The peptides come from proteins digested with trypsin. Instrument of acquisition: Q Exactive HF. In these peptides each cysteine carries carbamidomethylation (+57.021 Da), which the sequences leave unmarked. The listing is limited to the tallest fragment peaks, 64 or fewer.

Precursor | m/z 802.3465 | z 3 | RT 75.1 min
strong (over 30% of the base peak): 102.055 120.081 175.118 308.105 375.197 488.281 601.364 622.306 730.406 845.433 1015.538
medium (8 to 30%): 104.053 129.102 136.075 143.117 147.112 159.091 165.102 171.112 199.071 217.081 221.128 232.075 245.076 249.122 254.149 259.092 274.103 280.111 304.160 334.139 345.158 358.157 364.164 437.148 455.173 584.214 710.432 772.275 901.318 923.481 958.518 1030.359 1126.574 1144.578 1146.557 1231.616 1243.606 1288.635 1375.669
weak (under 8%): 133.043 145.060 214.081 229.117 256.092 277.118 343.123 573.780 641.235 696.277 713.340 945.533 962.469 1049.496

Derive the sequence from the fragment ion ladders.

Precursor: m/z 802.3465; charge: 3+; neutral mass: 2404.018 Da.

For the y series, read from the C-terminus and start from water plus a proton (19.018):
y1 175.118: +156.100 = R
y2 304.160: +129.042 = E
y3 375.197: +71.037 = A
y4 488.281: +113.084 = L/I
y5 601.364: +113.083 = L/I
y6 730.406: +129.042 = E
y7 845.433: +115.027 = D
y8 958.518: +113.085 = L/I
y9 1015.538: +57.020 = G
y10 1144.578: +129.040 = E
y11 1231.616: +87.038 = S
y12 1288.635: +57.019 = G
y13 1375.669: +87.034 = S
Subtracting the last y ion from MH+: 1029.36 = a stretch that the mass alone does not identify

The b series is read from the N-terminus and starts from a proton (1.007):
b2 308.105: +307.098 = maybe C(+57.02) + F; order not shown
b3 455.173: +147.068 = F
b4 584.214: +129.041 = E
b5 641.235: +57.021 = G
b6 772.275: +131.040 = M
b7 901.318: +129.043 = E
b8 1030.359: +129.041 = E

Reading, N- to C-terminus: {307.098}FEGMEESGSEGLDELLAER (unresolved stretches are given as masses). Leu and Ile weigh the same, so both are written L.

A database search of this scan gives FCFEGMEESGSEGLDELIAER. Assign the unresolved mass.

307.098: FC(+57.02), 307.099 by calculation
The whole peptide comes to 2404.020 Da, against 2404.018 measured.

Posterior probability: 0.99
Peak identities: 845.433 y7, 1015.538 y9, 375.197 y3, 488.281 y4, 120.081 imm(F), 308.105 b2, 601.364 y5, 730.406 y6, 102.055 imm(E), 175.118 y1, 958.518 y8, 1144.578 y10, 304.160 y2, 249.122 FE-CO internal, 772.275 b6, 1288.635 y12, 199.071 ES-H2O internal, 245.076 DE internal, 584.214 b4, 280.111 a2, 901.318 b7, 1231.616 y11, 1030.359 b8, 334.139 FEG internal, 259.092 EE internal, 217.081 ES internal, 171.112 GL internal, 274.103 ESG internal, 104.053 imm(M), 358.157 LDE internal, 437.148 CFE internal, 455.173 b3, 1126.574 y10-H2O, 143.117 GL-CO internal, 1375.669 y13, 229.117 LD internal, 277.118 FE internal, 145.060 SG internal, 133.043 imm(C(cam)), 641.235 b5, 256.092 ESG-H2O internal